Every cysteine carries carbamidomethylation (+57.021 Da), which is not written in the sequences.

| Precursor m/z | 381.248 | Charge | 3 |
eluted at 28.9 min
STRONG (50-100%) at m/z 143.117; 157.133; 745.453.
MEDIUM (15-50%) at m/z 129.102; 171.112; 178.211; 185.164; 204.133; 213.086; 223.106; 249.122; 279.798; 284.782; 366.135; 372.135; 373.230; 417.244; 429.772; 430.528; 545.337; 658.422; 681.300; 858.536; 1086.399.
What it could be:
1. IAVLSLKGGVGK | almost certain, 99%
Mods: none; Chemical formula: C52H96N14O14; Calculated mass: 1140.7230 Da; Intensity explained: 62%; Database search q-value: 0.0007; Source protein: ATPases involved in chromosome partitioning (MSMEI_0949, I7G4I1); Residues: 178-189; Precursor neutral mass: 1140.722 Da
Interpreted peaks: y2 +GK at 204.133; y5 +GGV at 417.244; y6 +K at 545.337; y7 +L at 658.422; y8 +S at 745.453; y8^2+ at 373.230; y9 +L at 858.536; y9^2+ at 429.772; y1-H2O at 129.102; a2 at 157.133; internal AV-CO at 143.117; internal AV at 171.112

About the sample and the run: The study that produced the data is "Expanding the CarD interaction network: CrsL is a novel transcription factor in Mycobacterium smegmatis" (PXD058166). Organism of origin: Mycolicibacterium smegmatis. Protein digestion was performed with trypsin. MS2 spectra: HCD, acquired on Orbitrap Fusion Lumos.